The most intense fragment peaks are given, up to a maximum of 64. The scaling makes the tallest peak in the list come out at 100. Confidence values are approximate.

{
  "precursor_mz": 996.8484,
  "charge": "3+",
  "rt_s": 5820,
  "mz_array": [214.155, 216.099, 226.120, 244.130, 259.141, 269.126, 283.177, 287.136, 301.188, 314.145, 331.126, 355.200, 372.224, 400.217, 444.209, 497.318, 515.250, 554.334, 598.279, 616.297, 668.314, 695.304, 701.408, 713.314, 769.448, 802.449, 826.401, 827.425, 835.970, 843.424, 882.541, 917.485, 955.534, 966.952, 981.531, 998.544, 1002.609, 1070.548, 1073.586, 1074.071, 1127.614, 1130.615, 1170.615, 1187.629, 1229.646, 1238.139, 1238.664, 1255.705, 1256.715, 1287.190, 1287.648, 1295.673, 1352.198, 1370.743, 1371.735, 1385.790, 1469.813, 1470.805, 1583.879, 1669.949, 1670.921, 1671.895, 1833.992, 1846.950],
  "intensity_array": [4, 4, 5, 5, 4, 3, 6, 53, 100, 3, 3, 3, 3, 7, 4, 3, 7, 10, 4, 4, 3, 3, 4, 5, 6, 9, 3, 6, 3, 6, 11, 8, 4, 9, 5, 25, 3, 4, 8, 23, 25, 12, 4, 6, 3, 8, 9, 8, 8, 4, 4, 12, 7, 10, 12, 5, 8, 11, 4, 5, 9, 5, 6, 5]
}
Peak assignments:
| m/z | ion |
|---|---|
| 301.188 | y3 |
| 497.318 | y5 |
| 554.334 | y6 |
| 701.408 | y7 |
| 802.449 | y8 |
| 917.485 | y9 |
| 1127.614 | y11 |
| 1255.705 | y12 |
| 1370.743 | y13 |
| 1469.813 | y14 |
| 1669.949 | y16 |
| 1073.586 | y20²⁺ |
| 287.136 | b3 |
| 400.217 | b4 |
| 515.250 | b5 |
| 616.297 | b6 |
| 843.424 | b8 |
| 283.177 | y3-H2O |
| 1238.664 | y12-NH3 |
| 269.126 | b3-H2O |
| 598.279 | b6-H2O |
| 713.314 | b7-NH3 |
| 826.401 | b8-NH3 |
| 259.141 | a3 |
| 372.224 | a4 |
| 216.099 | internal TN |
| 244.130 | internal DK |
| 314.145 | internal GQQ |
| 331.126 | internal DTN |
| 444.209 | internal LDTN |
| 1256.715 | y12 iso1 |
| 1371.735 | y13 iso1 |
| 1470.805 | y14 iso1 |
Peptide call: TGQLDTNLGQQYSIVDKPIDTFGPVPGK, 99%
Modifications: none
Error: -0.2 ppm
Explained intensity: 63%
Bonds covered: 16 of 27
Observed mass: 2987.523 Da
Order taken from the database: T1-Q3, N7-L8, G9-Y12, S13-I14, P18-I19, P24-V25, P26-K28

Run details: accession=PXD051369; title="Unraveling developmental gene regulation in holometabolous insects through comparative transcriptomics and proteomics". The biological material was derived from Bombyx mori. Sample details: material: whole animal; time: pupa, day 3 post-pupation; stage: pupa. The sample was digested using trypsin. Fragmentation: HCD; instrument: Orbitrap Exploris 480.